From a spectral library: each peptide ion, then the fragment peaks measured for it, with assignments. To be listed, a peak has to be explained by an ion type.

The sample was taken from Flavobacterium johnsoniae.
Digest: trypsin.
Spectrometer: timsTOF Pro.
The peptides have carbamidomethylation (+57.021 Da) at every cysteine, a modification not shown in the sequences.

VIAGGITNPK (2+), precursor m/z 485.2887
244.162	15	y2
442.228	38	y4-NH3
459.255	78	y4
572.340	22	y5
629.359	35	y6
668.366	22	y7-H2O
686.384	305	y7
757.420	999	y8
870.509	44	y9
ID confidence: 99%